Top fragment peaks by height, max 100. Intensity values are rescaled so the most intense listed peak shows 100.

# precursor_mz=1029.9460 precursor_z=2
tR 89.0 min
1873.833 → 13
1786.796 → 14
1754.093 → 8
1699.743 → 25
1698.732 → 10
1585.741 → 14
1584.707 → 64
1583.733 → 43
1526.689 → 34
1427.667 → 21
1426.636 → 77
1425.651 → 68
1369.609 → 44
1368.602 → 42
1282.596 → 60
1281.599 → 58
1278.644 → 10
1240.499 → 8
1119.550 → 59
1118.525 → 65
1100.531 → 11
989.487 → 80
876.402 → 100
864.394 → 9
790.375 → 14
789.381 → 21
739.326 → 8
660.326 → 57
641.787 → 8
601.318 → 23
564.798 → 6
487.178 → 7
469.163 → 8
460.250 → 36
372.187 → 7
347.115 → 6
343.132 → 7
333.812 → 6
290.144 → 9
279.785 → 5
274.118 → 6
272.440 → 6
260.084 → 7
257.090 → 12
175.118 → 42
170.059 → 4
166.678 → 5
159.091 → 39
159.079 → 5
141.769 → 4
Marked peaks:
  159.091 imm W
  175.118 y1
  274.118 b2
  290.144 y2
  347.115 int(SSDG)
  372.187 y3-NH3
  460.250 y4
  660.326 y6
  789.381 y7
  876.402 y8
  989.487 y9
  1100.531 y10-H2O
  1118.525 y10
  1281.599 y11
  1282.596 y11 iso1
  1368.602 y12
  1369.609 y12 iso1
  1425.651 y13
  1526.689 y14
  1583.733 y15
  1698.732 y16
Interpretation: WSSDGTGSYELSEAEAVDR
ID confidence: 99%
PTMs: none
Monoisotopic mass: 2057.8814 Da
Error: -1.9 ppm
Intensity explained: 65%
Cleavages seen: 15 of 18
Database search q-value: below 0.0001
Protein match: TRAP1 (MEDL_12079, A0A8S3QNR0)
Species: Mytilus edulis

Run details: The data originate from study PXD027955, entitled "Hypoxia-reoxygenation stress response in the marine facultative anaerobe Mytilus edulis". Organism: Mytilus edulis. Experimental condition: material: digestive gland mitochondria; extract: phosphoprotein enrichment; treatment: normoxic control. The protein sample was treated with trypsin for digestion. Recorded on Q Exactive.